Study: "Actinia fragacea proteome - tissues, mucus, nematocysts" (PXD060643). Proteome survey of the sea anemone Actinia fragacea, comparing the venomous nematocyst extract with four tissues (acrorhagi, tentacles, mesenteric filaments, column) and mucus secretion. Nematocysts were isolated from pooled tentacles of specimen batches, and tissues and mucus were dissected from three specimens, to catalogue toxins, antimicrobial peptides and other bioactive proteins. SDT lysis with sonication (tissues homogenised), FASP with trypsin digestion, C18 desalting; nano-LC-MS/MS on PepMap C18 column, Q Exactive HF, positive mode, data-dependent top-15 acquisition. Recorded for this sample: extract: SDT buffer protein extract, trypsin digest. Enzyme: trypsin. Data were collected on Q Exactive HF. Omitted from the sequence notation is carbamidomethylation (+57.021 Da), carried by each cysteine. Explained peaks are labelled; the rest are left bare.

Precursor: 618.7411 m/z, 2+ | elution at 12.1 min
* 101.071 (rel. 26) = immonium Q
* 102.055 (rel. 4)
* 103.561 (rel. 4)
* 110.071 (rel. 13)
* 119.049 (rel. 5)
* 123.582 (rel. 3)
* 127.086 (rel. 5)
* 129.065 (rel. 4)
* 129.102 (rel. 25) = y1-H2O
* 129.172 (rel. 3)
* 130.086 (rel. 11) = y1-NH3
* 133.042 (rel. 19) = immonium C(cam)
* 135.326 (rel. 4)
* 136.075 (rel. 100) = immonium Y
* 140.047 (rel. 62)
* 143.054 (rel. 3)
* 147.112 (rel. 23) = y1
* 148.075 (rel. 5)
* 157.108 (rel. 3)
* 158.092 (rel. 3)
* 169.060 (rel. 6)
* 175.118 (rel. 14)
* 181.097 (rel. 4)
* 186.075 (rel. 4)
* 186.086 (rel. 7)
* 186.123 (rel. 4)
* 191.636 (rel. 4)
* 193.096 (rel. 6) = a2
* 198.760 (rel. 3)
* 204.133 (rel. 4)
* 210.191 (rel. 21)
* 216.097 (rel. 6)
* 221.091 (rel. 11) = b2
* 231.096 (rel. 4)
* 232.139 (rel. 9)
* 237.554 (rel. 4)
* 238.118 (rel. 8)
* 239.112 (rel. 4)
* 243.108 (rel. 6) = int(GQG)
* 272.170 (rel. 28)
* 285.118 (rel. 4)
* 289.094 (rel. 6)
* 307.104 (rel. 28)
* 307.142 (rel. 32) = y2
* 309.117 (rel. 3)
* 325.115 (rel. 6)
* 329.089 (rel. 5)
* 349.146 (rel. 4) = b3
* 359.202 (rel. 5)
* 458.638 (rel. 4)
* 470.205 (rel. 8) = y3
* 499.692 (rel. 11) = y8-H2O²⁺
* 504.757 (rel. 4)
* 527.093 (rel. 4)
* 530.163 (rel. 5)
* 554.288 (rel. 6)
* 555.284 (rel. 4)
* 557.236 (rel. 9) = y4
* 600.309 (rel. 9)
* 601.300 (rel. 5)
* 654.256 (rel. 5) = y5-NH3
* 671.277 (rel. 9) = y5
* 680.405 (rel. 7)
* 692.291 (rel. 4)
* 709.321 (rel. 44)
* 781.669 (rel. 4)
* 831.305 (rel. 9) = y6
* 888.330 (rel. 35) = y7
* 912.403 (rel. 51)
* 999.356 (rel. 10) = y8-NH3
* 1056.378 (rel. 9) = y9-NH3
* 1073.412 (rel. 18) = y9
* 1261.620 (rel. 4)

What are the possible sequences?
YGQGCNSYCK, 0.99